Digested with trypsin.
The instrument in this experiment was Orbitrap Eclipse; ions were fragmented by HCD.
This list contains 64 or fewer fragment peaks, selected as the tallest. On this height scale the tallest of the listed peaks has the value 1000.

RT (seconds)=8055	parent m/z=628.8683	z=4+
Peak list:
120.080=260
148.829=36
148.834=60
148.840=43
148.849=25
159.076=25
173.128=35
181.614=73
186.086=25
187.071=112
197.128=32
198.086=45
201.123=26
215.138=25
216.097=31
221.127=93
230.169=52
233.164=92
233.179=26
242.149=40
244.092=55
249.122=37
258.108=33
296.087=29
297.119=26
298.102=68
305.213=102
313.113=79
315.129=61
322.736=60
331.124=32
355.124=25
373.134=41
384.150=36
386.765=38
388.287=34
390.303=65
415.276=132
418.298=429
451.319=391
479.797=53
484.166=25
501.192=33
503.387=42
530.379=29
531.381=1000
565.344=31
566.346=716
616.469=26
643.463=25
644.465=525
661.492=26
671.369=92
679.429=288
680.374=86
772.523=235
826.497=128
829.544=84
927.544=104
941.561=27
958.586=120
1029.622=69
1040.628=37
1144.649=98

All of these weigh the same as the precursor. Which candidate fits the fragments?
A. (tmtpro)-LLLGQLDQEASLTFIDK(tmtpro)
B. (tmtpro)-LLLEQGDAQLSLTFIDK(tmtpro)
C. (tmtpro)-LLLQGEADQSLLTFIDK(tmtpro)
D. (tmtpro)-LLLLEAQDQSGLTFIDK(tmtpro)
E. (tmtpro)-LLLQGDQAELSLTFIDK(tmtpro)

Select C ((tmtpro)-LLLQGEADQSLLTFIDK(tmtpro)).

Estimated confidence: 0.99
Annotation:
| m/z | ion |
|---|---|
| 120.08 | imm F |
| 159.08 | internal-GE-CO |
| 173.13 | internal-SL-CO |
| 186.09 | internal-QG |
| 187.07 | internal-GE |
| 197.13 | internal-LT-H2O |
| 198.09 | internal-QS-H2O |
| 201.12 | internal-SL |
| 215.14 | internal-LT |
| 216.10 | internal-QS |
| 221.13 | internal-TF-CO |
| 242.15 | internal-LQ |
| 244.09 | internal-DQ |
| 249.12 | internal-TF |
| 258.11 | internal-GEA |
| 297.12 | internal-QGE-H2O |
| 305.21 | tag ion |
| 313.11 | internal-DQS-H2O |
| 315.13 | internal-QGE |
| 331.12 | internal-DQS |
| 373.13 | internal-GEAD |
| 390.30 | a1 |
| 418.30 | b1 |
| 451.32 | y1 |
| 503.39 | a2 |
| 531.38 | b2 |
| 566.35 | y2 |
| 616.47 | a3 |
| 644.47 | b3 |
| 679.43 | y3 |
| 772.52 | b4 |
| 826.50 | y4 |
| 829.54 | b5 |
| 927.54 | y5 |
| 941.56 | b6-NH3 |
| 958.59 | b6 |
| 1029.62 | b7 |
| 1040.63 | y6 |
| 1144.65 | b8 |